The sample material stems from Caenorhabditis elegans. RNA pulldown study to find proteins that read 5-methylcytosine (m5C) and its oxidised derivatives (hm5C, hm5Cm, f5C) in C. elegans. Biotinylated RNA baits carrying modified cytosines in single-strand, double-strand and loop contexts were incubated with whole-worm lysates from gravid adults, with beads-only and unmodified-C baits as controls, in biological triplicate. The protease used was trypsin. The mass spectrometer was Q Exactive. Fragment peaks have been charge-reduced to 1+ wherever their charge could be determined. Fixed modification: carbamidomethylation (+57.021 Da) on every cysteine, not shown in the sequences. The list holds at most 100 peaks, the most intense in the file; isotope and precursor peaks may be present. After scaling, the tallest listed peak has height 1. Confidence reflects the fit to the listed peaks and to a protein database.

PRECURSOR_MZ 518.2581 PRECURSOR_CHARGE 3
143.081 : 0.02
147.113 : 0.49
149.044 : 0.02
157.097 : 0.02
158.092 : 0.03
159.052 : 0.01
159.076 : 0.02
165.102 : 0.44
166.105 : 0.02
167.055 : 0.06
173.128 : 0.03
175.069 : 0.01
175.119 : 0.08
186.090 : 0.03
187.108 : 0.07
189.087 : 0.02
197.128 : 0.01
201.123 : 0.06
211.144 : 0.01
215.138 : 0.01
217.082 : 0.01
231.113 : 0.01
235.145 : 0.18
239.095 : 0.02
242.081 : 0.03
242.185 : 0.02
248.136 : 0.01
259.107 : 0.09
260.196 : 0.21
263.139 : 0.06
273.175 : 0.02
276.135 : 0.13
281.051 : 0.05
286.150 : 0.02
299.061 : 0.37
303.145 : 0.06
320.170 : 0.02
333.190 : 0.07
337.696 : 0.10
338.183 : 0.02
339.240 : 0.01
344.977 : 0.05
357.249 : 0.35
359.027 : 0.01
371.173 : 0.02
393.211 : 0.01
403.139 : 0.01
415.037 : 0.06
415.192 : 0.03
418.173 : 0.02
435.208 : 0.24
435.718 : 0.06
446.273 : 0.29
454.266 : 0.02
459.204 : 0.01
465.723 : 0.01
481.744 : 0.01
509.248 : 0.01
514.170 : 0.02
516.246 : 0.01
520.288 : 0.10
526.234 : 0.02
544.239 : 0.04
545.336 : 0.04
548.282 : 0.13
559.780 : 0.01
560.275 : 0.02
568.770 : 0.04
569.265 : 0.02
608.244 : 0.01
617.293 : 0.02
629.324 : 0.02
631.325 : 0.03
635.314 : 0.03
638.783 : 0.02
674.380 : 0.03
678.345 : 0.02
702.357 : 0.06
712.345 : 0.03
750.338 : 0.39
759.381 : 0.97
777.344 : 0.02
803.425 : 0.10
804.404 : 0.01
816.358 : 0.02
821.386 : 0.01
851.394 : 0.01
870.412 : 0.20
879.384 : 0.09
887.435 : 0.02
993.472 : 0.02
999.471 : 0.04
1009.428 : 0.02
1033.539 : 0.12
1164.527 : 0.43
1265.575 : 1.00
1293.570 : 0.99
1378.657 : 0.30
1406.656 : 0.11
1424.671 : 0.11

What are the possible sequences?
YRDLSDEEREIK (99%)

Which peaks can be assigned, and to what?
mz,ion
1265.575,a10
1293.570,b10
147.113,y1
1164.527,b9
750.338,b6
1378.657,a11
260.196,y2
548.282,b4
1406.656,b11
520.288,a4
803.425,y6
337.696,y5++
879.384,b7
303.145,b2-NH3
545.336,y4
544.239,internal EERE
674.380,y5
415.192,internal EER
635.314,b5
617.293,y10++
320.170,b2
273.175,y4++
418.173,b3-NH3
638.783,b10-NH3++
242.185,y2-H2O
393.211,y6-H2O++
851.394,a7
559.780,y9++

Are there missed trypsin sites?
Cleavage did not occur after R2 and R9; the total is 2.

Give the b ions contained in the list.
b2, b4, b5, b6, b7, b9, b10 and b11.

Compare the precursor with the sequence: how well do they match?
The theoretical m/z is 518.2582, which gives an error of -0.3 ppm.